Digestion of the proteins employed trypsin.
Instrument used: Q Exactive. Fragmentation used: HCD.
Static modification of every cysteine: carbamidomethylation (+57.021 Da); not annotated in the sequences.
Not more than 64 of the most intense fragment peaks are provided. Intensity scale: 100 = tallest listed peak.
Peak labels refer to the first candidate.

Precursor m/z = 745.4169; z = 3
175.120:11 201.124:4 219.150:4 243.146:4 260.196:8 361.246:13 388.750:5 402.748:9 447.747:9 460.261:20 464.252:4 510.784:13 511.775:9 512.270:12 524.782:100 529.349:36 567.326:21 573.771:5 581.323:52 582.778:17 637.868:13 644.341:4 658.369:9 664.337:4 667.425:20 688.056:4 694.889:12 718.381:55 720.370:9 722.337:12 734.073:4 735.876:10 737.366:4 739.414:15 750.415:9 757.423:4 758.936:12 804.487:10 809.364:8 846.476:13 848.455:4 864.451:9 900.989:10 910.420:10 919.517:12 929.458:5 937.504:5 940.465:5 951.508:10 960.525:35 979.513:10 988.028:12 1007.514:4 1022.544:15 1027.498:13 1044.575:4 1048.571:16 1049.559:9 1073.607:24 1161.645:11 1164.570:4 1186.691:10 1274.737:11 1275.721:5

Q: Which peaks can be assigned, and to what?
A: 260.196 = y2 +LK, 361.246 = y3 +T, 718.381 = y6 +PME, 846.476 = y7 +K, 960.525 = y8 +N, 1073.607 = y9 +L, 1186.691 = y10 +I, 658.369 = y11²⁺ +E, 667.425 = b6, 804.487 = b7 +H, 402.748 = b7²⁺, 919.517 = b8 +D, 460.261 = b8²⁺, 1048.571 = b9 +E, 524.782 = b9²⁺, 1161.645 = b10 +I, 581.323 = b10²⁺, 1274.737 = b11 +L, 637.868 = b11²⁺, 694.889 = b12²⁺ +N, 758.936 = b13²⁺ +K, 937.504 = b16²⁺ +PME, 988.028 = b17²⁺ +T, 1044.575 = b18²⁺ +L, 750.415 = b13-NH3²⁺, 979.513 = b17-NH3²⁺, 739.414 = prec-H2O³⁺, 243.146 = int(NK)

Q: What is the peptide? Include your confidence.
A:
1) ALNRVLHDEILNKPMETLK	firm